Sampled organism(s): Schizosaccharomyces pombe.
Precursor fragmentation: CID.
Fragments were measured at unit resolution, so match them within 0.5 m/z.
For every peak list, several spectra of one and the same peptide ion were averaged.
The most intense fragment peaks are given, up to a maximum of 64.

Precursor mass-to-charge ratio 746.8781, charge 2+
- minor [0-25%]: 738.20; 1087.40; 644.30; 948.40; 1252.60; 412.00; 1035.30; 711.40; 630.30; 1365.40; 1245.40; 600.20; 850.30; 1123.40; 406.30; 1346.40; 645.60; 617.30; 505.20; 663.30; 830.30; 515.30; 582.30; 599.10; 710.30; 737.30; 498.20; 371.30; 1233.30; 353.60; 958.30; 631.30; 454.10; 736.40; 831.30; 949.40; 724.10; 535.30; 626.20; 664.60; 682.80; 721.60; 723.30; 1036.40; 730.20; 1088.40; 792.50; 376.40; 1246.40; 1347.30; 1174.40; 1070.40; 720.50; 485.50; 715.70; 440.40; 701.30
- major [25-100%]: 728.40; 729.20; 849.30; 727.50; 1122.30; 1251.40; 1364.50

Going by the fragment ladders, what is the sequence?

Precursor neutral mass is 1491.742 Da (m/z 746.8781, charge state 2+).

y series, reading in from the C-terminus, initial value water plus a proton (19.018):
y(n) 406.30: +387.28 = a gap that this step does not resolve
y(n) 663.30: +257.00 = a gap, perhaps A + W, or E + K/Q, or R + T
y(n) 849.30: +186.00 = a gap, perhaps W, or A + D, or E + G, or S + V
y(n) 948.40: +99.10 = V
y(n) 1035.30: +86.90 = S
y(n) 1122.30: +87.00 = S
y(n) 1251.40: +129.10 = E
y(n) 1364.50: +113.10 = L/I
Delta mass, final y ion to intact peptide (MH+): 128.25 = K/Q

b series, read from the N-terminus, beginning at a proton (1.007):
b(n) 371.30: +370.29 = a gap that this step does not resolve
b(n) 644.30: +273.00 = a gap, perhaps S + W
b(n) 701.30: +57.00 = G
b(n) 830.30: +129.00 = E
b(n) 958.30: +128.00 = K/Q
b(n) 1087.40: +129.10 = E
b(n) 1174.40: +87.00 = S
b(n) 1245.40: +71.00 = A
b(n) 1346.40: +101.00 = T
Last b ion to MH+ minus water: 128.34 = K/Q

The spectrum matches KLESSVGEQESATK, whose calculated mass is 1491.742 Da. These steps cannot tell L from I or K from Q.

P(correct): 99%
Peak labels:
  371.30 b3
  406.30 y4
  617.30 y12-H2O 2+
  644.30 b6
  663.30 y6
  682.80 y13 2+
  701.30 b7
  830.30 b8
  849.30 y8
  850.30 y8 isotope
  948.40 y9
  949.40 y9 isotope
  958.30 b9
  1035.30 y10
  1036.40 y10 isotope
  1070.40 b10-NH3
  1087.40 b10
  1088.40 b10 isotope
  1122.30 y11
  1123.40 y11 isotope
  1174.40 b11
  1245.40 b12
  1246.40 b12 isotope
  1251.40 y12
  1252.60 y12 isotope
  1346.40 b13
  1347.30 b13 isotope
  1364.50 y13
  1365.40 y13 isotope